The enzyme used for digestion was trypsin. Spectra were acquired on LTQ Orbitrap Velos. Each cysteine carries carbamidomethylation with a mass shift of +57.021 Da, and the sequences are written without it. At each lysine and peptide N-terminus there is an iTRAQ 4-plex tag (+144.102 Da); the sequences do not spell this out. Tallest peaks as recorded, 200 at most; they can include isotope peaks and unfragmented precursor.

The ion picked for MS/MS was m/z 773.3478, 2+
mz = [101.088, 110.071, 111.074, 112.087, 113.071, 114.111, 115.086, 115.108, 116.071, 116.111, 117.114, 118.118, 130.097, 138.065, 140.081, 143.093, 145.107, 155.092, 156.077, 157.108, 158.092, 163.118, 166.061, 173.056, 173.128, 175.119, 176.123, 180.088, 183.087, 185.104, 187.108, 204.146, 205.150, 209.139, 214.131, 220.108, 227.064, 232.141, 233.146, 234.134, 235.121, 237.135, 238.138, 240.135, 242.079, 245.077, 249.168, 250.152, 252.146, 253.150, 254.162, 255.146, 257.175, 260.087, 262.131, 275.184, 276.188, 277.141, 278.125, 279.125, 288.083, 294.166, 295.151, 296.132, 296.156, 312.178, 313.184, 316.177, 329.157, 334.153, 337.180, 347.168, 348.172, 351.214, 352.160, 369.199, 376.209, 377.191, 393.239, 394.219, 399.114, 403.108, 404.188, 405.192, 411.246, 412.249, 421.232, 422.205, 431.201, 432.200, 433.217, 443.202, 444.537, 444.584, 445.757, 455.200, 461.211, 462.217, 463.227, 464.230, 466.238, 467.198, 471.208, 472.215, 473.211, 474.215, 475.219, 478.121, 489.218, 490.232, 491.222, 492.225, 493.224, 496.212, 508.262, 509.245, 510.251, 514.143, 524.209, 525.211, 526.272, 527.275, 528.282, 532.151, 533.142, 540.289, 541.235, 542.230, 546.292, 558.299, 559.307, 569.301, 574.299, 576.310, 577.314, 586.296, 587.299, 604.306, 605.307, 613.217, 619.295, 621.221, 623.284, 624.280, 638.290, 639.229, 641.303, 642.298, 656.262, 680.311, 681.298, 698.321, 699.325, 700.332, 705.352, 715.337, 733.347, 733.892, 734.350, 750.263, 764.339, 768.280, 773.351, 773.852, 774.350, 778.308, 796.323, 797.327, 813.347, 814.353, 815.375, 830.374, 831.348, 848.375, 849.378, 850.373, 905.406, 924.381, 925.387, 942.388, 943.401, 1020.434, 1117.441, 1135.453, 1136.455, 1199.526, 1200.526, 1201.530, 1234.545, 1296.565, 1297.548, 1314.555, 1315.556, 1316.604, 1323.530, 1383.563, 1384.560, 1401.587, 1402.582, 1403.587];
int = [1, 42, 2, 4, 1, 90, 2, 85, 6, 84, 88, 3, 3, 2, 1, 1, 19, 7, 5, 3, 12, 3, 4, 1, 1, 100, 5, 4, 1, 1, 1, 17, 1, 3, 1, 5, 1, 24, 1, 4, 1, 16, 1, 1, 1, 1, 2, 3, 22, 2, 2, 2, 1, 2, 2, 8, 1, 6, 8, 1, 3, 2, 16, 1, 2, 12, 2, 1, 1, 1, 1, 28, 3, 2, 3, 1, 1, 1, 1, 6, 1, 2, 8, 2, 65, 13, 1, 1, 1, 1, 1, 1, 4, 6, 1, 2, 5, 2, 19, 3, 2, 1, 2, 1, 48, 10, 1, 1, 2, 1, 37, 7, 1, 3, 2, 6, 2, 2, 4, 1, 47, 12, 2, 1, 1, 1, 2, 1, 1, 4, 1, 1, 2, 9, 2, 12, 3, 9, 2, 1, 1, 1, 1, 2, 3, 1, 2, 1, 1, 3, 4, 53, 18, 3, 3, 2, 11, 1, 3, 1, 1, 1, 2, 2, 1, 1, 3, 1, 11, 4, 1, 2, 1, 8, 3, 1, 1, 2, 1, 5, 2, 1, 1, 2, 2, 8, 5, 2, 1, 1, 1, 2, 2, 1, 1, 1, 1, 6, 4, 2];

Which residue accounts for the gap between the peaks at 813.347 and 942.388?
Subtraction gives 129.041, which matches the residue mass of glutamate (E) (129.043).

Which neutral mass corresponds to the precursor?
Computed: 1544.681 Da. Method: (m/z − 1.00728) × 2.

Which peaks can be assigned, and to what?
175.12 = y(1), 114.11 = reporter, 117.11 = reporter, 115.11 = reporter, 116.11 = reporter, 411.25 = y(3), 698.32 = y(6), 473.21 = b(4)-H2O, 526.27 = y(4), 110.07 = Imm-H, 491.22 = b(4), 347.17 = b(2), 232.14 = b(1), 463.23 = a(4), 145.11 = whole tag, 699.33 = y(6) isotope, 204.15 = a(1), 295.15 = y(2)-NH3, 237.14 = VH internal, 412.25 = y(3) isotope, 158.09 = y(1)-NH3, 312.18 = y(2), 586.30 = b(5)-H2O, 527.28 = y(4) isotope, 733.35 = b(6), 813.35 = y(7), 474.22 = b(4)-H2O isotope, 576.31 = a(5), 604.31 = b(5), 848.38 = b(7), 1199.53 = y(11), 404.19 = b(3), 492.23 = b(4) isotope, 394.22 = y(3)-NH3, 509.25 = y(4)-NH3, 1200.53 = y(11) isotope, 942.39 = y(8), 176.12 = y(1) isotope, 814.35 = y(7) isotope, 112.09 = Imm-R-NH3, 681.30 = y(6)-NH3, 157.11 = y(1)-H2O, 118.12 = reporter isotope, 288.08 = DGD internal, 700.33 = y(6) 2nd isotope, 849.38 = b(7) isotope, 734.35 = b(6) isotope, 209.14 = VH-CO internal, 464.23 = a(4) isotope, 352.16 = DVH internal, 680.31 = y(6)-H2O, 587.30 = b(5)-H2O isotope, 705.35 = a(6), 348.17 = b(2) isotope, 796.32 = y(7)-NH3, 1135.45 = b(10), 1314.56 = y(12), 111.07 = Imm-H isotope, 605.31 = b(5) isotope, 294.17 = y(2)-H2O, 403.11 = DGDD internal, 641.30 = y(5), 773.35 = precursor++, 715.34 = b(6)-H2O, 1136.46 = b(10) isotope, 577.31 = a(5) isotope, 924.38 = y(8)-H2O, 508.26 = y(4)-H2O, 296.16 = y(2)-NH3 isotope, 260.09 = DGS internal, 1201.53 = y(11) 2nd isotope, 943.40 = y(8) isotope, 773.85 = precursor++ isotope, 1315.56 = y(12) isotope, 405.19 = b(3) isotope, 510.25 = y(4)-NH3 isotope, 313.18 = y(2) isotope, 528.28 = y(4) 2nd isotope, 238.14 = VH internal isotope, 233.15 = b(1) isotope, 329.16 = b(2)-H2O, 173.06 = DG internal, 242.08 = DGS-H2O internal, 925.39 = y(8)-H2O isotope, 205.15 = a(1) isotope, 764.34 = precursor-H2O++, 475.22 = b(4)-H2O 2nd isotope, 393.24 = y(3)-H2O, 797.33 = y(7)-NH3 isotope, 493.22 = b(4) 2nd isotope, 850.37 = b(7) 2nd isotope, 1117.44 = b(10)-H2O, 227.06 = ED-H2O internal, 623.28 = y(5)-H2O, 245.08 = ED internal, 642.30 = y(5) isotope, 774.35 = precursor++ 2nd isotope

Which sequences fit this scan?
SDGSLEDGDDVHR
Estimated confidence: firm, 99%
Alternative assignments: none close